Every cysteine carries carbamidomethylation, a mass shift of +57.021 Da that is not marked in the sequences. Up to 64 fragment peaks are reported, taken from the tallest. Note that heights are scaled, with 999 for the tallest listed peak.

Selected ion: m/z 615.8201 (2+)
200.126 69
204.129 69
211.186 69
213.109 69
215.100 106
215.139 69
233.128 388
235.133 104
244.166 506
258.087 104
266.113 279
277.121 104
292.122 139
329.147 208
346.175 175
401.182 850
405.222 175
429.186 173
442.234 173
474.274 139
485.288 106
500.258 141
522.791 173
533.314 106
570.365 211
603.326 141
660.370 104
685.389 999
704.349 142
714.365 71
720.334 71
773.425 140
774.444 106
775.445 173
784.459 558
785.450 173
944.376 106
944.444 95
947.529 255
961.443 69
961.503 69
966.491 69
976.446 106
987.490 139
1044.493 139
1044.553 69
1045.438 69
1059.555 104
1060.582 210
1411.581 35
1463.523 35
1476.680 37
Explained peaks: y2 244.166, y5 570.365, y6 685.389, y7 784.459, y8 947.529, y9^2+ 522.791, b9 987.490, b3-18 266.113, int DVN 329.147, int DVNL 442.234
Ranked matches:
* EGPYVDVNLPK: 0.99
Modified residues: none; Formula: C56H87N13O18; Calculated mass: 1229.6292 Da; Precursor error: -2.9 ppm; Explained intensity: 39%; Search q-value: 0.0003

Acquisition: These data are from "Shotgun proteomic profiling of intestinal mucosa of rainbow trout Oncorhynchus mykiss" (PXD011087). The sample was taken from Oncorhynchus mykiss. Sample conditions: material: posterior intestinal mucosa; treatment: mock exposure (sterile tryptic soya broth); time: 3 days post exposure; extract: FASP tryptic digest. Proteins were subjected to digestion with trypsin. MS instrument: TripleTOF 5600.